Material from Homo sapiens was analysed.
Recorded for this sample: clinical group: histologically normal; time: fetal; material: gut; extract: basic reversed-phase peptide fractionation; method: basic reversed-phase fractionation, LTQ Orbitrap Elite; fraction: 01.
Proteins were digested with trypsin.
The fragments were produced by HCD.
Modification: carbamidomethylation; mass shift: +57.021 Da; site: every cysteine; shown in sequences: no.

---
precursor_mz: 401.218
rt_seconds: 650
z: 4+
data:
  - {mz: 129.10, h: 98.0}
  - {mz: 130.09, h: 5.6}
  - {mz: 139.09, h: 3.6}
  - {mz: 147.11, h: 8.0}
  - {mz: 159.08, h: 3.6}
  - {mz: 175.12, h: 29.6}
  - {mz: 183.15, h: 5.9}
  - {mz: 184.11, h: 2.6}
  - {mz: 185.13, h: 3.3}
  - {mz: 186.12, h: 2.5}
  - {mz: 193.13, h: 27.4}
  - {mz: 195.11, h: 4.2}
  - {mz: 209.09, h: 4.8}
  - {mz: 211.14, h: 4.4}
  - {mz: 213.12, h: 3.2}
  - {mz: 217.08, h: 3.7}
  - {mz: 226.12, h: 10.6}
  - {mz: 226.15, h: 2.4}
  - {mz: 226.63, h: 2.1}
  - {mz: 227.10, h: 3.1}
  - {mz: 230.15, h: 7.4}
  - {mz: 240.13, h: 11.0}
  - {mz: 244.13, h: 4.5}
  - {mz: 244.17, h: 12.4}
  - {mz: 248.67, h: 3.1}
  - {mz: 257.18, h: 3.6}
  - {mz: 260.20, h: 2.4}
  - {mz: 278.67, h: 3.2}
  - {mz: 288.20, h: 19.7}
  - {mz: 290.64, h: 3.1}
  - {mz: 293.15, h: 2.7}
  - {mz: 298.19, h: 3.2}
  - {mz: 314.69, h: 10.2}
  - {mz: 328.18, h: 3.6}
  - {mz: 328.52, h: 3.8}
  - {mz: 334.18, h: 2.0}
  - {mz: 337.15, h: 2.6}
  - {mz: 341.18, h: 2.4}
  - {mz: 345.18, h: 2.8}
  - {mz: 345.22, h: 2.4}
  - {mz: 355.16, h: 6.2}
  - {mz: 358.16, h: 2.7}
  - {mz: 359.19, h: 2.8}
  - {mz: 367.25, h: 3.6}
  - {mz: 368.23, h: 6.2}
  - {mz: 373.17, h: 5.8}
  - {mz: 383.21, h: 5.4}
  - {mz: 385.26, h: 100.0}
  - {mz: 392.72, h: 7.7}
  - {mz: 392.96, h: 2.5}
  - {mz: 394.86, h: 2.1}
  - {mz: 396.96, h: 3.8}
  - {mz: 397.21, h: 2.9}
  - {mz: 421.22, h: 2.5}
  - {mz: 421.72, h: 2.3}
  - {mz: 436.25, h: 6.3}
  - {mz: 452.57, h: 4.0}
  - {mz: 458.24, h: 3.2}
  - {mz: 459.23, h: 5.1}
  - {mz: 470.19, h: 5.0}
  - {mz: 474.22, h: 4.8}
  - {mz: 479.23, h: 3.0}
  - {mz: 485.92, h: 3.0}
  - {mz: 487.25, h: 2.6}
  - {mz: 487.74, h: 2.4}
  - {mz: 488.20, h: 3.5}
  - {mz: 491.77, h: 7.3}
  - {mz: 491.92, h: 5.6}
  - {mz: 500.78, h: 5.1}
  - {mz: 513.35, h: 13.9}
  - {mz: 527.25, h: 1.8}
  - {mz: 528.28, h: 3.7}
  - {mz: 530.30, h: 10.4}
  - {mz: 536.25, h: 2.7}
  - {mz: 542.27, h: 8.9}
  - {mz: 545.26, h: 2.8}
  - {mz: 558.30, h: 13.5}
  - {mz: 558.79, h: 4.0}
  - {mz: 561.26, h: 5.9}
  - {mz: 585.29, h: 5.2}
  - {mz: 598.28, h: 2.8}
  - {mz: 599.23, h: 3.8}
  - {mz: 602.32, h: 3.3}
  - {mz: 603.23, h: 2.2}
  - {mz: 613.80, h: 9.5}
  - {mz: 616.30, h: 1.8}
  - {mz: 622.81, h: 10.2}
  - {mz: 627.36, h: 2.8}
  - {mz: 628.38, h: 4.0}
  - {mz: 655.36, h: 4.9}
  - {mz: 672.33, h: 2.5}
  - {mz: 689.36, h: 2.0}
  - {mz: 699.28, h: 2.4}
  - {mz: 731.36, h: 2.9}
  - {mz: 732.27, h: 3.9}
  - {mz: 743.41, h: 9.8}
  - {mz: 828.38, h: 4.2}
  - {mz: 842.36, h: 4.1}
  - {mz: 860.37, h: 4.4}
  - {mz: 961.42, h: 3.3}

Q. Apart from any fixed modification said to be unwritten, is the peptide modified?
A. Modifications to report: none.

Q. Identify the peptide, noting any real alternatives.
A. KTKEDEKDDKPIR
Confidence: high

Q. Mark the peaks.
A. 385.26 = y3, 175.12 = y1, 193.13 = y3++, 288.20 = y2, 513.35 = y4, 622.81 = y10++, 314.69 = y5++, 743.41 = y6, 613.80 = y10-H2O++, 230.15 = b2, 491.77 = y8-H2O++, 436.25 = y7++, 368.23 = y3-NH3, 355.16 = KED-H2O internal, 183.15 = PI-CO internal, 373.17 = KED internal, 491.92 = y12+++, 585.29 = b5-NH3, 500.78 = y8++, 474.22 = TKED internal, 244.13 = KD internal, 211.14 = PI internal, 628.38 = y5, 396.96 = precursor-NH3++++, 367.25 = y3-H2O, 257.18 = y4++, 488.20 = DEKD internal, 602.32 = b5, 213.12 = b2-NH3, 458.24 = y11+++, 248.67 = y4-NH3++, 479.23 = b8-NH3++, 731.36 = b6, 397.21 = precursor-NH3++++ isotope, 545.26 = b9++, 359.19 = TKE internal, 293.15 = b5-NH3++, 536.25 = b9-H2O++, 487.25 = KDDK internal, 421.22 = b7-H2O++, 226.15 = KP internal, 487.74 = b8++, 341.18 = DKP internal, 421.72 = b7-NH3++, 334.18 = y8+++